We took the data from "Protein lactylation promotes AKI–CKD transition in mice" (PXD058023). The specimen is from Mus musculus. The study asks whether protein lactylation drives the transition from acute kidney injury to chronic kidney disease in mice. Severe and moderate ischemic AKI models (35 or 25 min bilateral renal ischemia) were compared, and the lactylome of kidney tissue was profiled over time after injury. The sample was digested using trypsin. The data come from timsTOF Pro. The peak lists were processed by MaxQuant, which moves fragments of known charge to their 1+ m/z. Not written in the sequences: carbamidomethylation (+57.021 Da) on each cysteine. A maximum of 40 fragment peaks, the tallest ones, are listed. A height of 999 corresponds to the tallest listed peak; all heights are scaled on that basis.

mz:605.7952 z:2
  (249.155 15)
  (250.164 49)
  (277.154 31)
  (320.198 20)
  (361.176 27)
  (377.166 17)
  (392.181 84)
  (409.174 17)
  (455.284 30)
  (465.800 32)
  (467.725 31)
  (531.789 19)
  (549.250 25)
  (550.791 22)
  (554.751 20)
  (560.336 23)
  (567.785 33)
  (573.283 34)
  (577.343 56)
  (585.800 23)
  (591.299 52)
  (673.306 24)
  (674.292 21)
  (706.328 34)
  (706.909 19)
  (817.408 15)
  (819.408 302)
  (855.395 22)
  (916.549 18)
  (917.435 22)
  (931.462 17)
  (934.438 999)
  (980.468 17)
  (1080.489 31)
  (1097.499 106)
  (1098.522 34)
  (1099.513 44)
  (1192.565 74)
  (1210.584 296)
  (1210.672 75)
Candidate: LYDLDK[hydroxyisobutyryl]DDK
Confidence in the match: probable, 90%
Formula: C53H83N11O21
Precursor error: -0.5 ppm
Explained intensity: 71%
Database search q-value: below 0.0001
Residues the ladder does not order: D7-K9
Fragment annotation: 377.166: y3 | 591.299: y4 | 706.328: y5 | 819.408: y6 | 934.438: y7 | 467.725: y7^2+ | 1097.499: y8 | 549.250: y8^2+ | 277.154: b2 | 392.181: b3 | 573.283: y4-H2O | 1210.584: precursor